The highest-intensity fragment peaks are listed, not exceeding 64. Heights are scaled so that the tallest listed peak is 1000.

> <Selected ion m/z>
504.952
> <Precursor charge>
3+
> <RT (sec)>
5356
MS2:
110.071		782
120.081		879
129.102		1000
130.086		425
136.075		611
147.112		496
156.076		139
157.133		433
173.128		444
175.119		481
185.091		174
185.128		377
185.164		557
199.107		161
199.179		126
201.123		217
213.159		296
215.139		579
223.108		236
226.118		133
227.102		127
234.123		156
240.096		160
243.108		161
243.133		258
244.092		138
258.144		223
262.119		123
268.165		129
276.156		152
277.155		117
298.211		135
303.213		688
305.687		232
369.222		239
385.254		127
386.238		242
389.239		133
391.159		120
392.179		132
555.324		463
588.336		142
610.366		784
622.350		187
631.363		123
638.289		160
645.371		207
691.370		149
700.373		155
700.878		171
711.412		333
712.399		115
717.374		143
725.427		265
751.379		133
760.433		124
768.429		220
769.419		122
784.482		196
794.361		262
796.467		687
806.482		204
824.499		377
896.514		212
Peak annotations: y1 147.112, y2 276.156, y3 389.239, y5 631.363, y6 768.429, y7 896.514, y11 2+ 700.373, b2 243.133, y1-H2O 129.102, y1-NH3 130.086, y2-H2O 258.144, y11-H2O 2+ 691.370, a2 215.139, internal ENF 391.159, immonium H 110.071, immonium F 120.081, y11 2+ 13C 700.878
Likeliest peptide: IENFIKHEILEK
Posterior probability: 99%
Elemental formula: C70H113N17O20
Intensity explained: 33%
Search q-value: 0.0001
From protein: Repressible alkaline phosphatase (PHO8, P11491)

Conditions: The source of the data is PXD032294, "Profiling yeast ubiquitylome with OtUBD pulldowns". Source species: Saccharomyces cerevisiae. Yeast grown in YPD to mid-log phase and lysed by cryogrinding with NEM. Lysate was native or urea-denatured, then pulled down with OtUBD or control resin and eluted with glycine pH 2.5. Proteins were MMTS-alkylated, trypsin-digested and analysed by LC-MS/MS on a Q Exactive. Recorded for this sample: material: whole cell lysate, affinity pulldown eluate; medium: YPD; time: mid-exponential phase. Proteins were cut into peptides with trypsin. Instrument for these spectra: Q Exactive.